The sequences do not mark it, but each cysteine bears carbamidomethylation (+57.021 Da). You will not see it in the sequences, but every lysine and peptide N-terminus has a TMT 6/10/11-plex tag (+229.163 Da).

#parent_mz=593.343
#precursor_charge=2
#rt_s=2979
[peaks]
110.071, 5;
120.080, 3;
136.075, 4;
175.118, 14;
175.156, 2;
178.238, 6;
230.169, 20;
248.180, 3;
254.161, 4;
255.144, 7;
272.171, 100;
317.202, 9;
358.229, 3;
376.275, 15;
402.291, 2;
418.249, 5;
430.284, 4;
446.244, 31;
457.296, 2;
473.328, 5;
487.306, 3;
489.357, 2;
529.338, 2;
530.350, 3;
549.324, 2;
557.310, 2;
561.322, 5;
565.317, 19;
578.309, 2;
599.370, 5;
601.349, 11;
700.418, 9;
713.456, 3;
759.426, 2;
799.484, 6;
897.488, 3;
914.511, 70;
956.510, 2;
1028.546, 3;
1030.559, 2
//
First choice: SLGNVVDPR
Match probability: 99%
Molecular formula: C48[13C]4H89N14[15N]O16
Theoretical neutral mass: 1184.6716 Da
Share of listed intensity explained: 66%
Bonds covered: 8 of 8
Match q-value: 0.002
Protein: Methionine--tRNA ligase, mitochondrial (MARS2, A0ABI7YG06)
Precursor neutral mass: 1184.671 Da
Residues whose order the peaks leave open: none
Fragment ions:
y1 175.118
y2 272.171
b1 317.202
b2 430.284
b3 487.306
b4 601.349
b5 700.418
b6 799.484
b7 914.511
y2-H2O 254.161
y2-NH3 255.144
b7-NH3 897.488
a2 402.291
cleaved tag 230.169

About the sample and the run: Taxon: Felis catus. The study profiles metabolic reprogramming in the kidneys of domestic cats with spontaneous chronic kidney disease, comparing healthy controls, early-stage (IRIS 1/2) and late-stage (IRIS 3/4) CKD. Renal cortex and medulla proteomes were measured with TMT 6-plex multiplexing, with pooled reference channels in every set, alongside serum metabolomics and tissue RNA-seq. enzyme=trypsin. These spectra were measured on Orbitrap Fusion Lumos.